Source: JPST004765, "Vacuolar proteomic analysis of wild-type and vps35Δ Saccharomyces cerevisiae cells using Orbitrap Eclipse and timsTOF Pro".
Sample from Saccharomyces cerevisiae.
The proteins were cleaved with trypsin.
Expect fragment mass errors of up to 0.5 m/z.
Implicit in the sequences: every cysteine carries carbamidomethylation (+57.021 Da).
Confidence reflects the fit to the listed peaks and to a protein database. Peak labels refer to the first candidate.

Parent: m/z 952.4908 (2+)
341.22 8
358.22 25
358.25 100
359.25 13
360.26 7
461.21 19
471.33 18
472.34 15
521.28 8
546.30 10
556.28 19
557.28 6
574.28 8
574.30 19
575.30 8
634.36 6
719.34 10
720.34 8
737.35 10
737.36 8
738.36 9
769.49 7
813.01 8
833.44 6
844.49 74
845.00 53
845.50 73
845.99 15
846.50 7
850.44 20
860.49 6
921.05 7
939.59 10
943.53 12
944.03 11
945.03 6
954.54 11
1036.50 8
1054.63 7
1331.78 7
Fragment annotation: 358.25 y3; 471.33 y4; 769.49 y7; 939.59 y9; 1054.63 y10; 844.49 y15²⁺; 461.21 b4; 574.30 b5; 737.35 b6; 850.44 b7; 1036.50 b9; 341.22 y3-NH3; 556.28 b5-H2O; 719.34 b6-H2O; 833.44 b7-NH3; 546.30 a5; 943.53 p-H2O²⁺; 359.25 y3 isotope; 575.30 b5 isotope
Sequences that fit: {"DTPM[Oxidation]LYLDAVQGLIPNK": "very strong, 99%"}
Mods: oxidation on M4; Elemental formula: C85H138N20O27S; Monoisotopic mass: 1902.9761 Da; Error: -4.8 ppm; Organism: Saccharomyces cerevisiae; Residues whose order the peaks leave open: D1-T2, P3-M4, Q11-L13, P15-K17